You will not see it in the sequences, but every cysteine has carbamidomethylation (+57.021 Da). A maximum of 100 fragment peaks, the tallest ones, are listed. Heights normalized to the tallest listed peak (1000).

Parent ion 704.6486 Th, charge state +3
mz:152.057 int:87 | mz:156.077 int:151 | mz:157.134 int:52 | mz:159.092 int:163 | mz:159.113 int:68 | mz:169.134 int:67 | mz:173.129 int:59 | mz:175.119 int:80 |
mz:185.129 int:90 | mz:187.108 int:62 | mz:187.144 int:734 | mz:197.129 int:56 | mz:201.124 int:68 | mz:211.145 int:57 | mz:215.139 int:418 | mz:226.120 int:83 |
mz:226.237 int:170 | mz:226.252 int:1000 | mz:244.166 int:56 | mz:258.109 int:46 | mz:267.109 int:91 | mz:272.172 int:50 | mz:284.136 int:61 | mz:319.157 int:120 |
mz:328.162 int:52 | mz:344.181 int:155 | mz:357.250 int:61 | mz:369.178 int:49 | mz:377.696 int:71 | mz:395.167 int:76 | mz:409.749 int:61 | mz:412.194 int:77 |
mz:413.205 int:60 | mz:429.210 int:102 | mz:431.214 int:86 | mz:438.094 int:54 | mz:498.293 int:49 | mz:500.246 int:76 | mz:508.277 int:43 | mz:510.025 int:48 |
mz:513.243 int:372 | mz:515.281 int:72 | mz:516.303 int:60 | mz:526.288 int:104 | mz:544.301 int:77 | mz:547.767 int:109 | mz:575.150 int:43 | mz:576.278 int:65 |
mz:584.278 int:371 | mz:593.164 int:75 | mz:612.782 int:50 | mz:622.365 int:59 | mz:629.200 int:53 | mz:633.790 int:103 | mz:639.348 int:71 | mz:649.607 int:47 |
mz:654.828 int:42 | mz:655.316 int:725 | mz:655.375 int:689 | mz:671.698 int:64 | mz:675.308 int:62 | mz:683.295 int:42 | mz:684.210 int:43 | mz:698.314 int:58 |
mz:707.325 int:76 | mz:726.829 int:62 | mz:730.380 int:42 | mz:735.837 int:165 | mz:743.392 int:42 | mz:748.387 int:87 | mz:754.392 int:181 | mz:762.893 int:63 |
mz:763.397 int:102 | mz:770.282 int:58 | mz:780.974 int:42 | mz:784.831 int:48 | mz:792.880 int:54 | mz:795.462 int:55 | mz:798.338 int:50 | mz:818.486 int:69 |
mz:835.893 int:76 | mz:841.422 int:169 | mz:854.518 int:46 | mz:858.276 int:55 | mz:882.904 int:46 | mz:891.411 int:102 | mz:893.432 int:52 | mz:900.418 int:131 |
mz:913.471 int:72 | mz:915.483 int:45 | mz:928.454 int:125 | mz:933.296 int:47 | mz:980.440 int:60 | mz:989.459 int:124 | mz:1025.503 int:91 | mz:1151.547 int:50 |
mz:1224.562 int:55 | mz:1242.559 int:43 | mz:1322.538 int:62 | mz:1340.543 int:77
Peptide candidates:
1. TLESLGFDGS(+79.97)PSSVAATQQH: 0.99
Mods: phosphorylation on S10; Theoretical neutral mass: 2110.9208 Da; Error: +1.5 ppm; Share of listed intensity explained: 54%; Order taken from the database: T1-L2, G6-F7, D8-S10
Marked peaks:
mz,ion
187.144,a2
655.316,y6
215.139,b2
513.243,y4
584.278,y5
754.392,y7
841.422,y8
735.837,y15-H3PO4^2
344.181,b3
156.077,y1
900.418,y18-H3PO4^2
928.454,y9
989.459,b10-H3PO4
319.157,y6-H2O^2
547.767,y11-H3PO4^2
526.288,b5-H2O
633.790,y13-H3PO4^2
429.210,ATQQ internal
267.109,y2-NH3
1025.503,y10
748.387,b7
431.214,b4
544.301,b5
1340.543,b13-H2O
412.194,y3
395.167,y3-NH3
707.325,y14-H3PO4^2
835.893,y17-H3PO4^2
377.696,y7^2
159.113,SV-CO internal
201.124,SL internal
576.278,y12-H3PO4^2
187.108,SV internal
284.136,y2
413.205,b4-H2O
516.303,a5
173.129,SL-CO internal
197.129,b2-H2O
328.162,y6^2
1151.547,y12-H3PO4
369.178,y7-NH3^2
784.831,y15^2
730.380,b7-H2O

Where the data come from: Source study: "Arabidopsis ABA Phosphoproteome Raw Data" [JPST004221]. Source species: Arabidopsis thaliana. Conditions of this sample: strain: Col-0; genotype: wild type; material: shoot; treatment: abscisic acid (ABA); dose: 50 µM; time: 90 min; extract: phosphopeptide enrichment (HAMMOC). For digestion, trypsin was used. The instrument in this experiment was Q Exactive; ions were fragmented by HCD.